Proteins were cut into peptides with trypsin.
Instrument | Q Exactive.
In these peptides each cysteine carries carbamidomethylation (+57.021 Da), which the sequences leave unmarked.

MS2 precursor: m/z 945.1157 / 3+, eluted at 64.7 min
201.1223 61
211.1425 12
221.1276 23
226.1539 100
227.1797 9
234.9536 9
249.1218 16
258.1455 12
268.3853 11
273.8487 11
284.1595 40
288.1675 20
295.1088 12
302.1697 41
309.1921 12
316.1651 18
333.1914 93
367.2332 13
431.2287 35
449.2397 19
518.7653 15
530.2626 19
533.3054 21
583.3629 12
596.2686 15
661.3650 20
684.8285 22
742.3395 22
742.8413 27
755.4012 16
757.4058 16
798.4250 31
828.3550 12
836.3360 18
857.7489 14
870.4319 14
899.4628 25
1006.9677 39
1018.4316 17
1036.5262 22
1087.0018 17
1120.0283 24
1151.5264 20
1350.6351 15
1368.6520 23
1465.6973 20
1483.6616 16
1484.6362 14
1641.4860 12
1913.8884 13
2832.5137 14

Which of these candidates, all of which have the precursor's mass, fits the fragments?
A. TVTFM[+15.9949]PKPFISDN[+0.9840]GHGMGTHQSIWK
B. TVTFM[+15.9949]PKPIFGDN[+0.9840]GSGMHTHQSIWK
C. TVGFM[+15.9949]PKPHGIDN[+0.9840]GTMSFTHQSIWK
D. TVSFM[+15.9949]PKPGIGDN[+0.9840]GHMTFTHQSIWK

B (TVTFM[+15.9949]PKPIFGDN[+0.9840]GSGMHTHQSIWK). In terms of matched b and y ions, the counts are 12 for A, 19 for B, 8 for C and 7 for D.

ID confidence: 99%
Identified fragments: 201.1223 b2 | 211.1425 int PI | 221.1276 int TF-CO | 226.1539 int PK | 249.1218 int TF | 284.1595 b3-H2O | 295.1088 int FM[+15.9949] | 302.1697 b3 | 316.1651 y2-NH3 | 333.1914 y2 | 431.2287 b4-H2O | 449.2397 b4 | 518.7653 y8^2+ | 530.2626 int PIFGD | 533.3054 y4 | 596.2686 b5 | 661.3650 y5 | 684.8285 y12^2+ | 742.3395 y13^2+ | 742.8413 y13^2+ iso1 | 798.4250 y6 | 828.3550 y15^2+ | 899.4628 y7 | 1006.9677 y18^2+ | 1036.5262 y8 | 1087.0018 b20^2+ | 1350.6351 y12-H2O | 1368.6520 y12 | 1465.6973 b13 | 1483.6616 y13